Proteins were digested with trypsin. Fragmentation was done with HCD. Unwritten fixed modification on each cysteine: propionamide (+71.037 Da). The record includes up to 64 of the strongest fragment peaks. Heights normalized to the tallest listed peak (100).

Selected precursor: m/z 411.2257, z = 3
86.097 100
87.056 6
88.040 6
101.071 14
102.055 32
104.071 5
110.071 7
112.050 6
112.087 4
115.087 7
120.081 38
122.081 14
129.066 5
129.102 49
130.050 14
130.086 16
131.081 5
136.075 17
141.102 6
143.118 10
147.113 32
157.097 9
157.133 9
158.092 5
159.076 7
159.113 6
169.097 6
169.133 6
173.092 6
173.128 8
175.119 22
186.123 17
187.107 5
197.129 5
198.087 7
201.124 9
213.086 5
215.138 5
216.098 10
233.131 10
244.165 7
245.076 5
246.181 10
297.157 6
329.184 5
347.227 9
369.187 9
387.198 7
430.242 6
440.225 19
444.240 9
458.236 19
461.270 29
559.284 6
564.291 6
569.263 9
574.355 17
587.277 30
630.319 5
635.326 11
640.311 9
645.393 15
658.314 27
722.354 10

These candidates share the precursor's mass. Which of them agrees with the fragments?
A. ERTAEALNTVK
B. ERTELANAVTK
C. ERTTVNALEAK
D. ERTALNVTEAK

Answer: A

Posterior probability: 99%
Assignments: 86.097 = Imm-L/I; 87.056 = Imm-N; 102.055 = a1; 112.087 = Imm-R-17; 129.102 = y1-18; 130.086 = y1-17; 147.113 = y1; 173.092 = internal TA; 173.128 = internal TV-28; 198.087 = internal NT-18; 201.124 = internal TV; 216.098 = internal NT; 246.181 = y2; 329.184 = internal LNT; 347.227 = y3; 369.187 = b3-18; 387.198 = b3; 430.242 = a4; 440.225 = b4-18; 444.240 = y4-17; 458.236 = b4; 461.270 = y4; 559.284 = a5; 569.263 = b5-18; 574.355 = y5; 587.277 = b5; 630.319 = a6; 645.393 = y6; 658.314 = b6